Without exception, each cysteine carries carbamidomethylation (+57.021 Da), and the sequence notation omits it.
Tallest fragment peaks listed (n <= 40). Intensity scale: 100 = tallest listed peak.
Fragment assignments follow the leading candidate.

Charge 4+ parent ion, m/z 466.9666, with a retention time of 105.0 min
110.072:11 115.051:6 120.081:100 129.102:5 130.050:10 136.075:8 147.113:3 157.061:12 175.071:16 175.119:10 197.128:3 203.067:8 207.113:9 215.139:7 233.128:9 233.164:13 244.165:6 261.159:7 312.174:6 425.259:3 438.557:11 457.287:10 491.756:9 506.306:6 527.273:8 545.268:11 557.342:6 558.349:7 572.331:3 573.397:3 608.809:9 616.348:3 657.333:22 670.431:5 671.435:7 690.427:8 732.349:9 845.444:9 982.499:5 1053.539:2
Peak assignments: y1 +R = 175.119, y2 +H = 312.174, y3 +L = 425.259, y4 +F = 572.331, y6 +IC = 845.444, y7 +H = 982.499, y7²⁺ = 491.756, y8 +A = 1053.539, y8²⁺ = 527.273, y9²⁺ +Y = 608.809, y10²⁺ +P = 657.333, y10³⁺ = 438.557, b2 +DS = 203.067, a2 = 175.071, int(FL-CO) = 233.164, int(FL) = 261.159, H immonium = 110.072, F immonium = 120.081, Y immonium = 136.075
Possible peptides: {"DSFSDPYAHICFLHR": 0.99}
Calculated monoisotopic mass: 1863.8363 Da
Error: +0.6 ppm
Bonds covered: 10 of 14
Observed mass: 1863.837 Da
Order not shown by the fragments: D1-S2, F3-D5, I10-C11

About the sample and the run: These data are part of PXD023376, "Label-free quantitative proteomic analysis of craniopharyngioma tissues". Derived from Homo sapiens. Recorded for this sample: material: tumor tissue; clinical group: papillary craniopharyngioma. The digest was prepared with trypsin. For these measurements the instrument was Q Exactive Plus and fragmentation was done by HCD.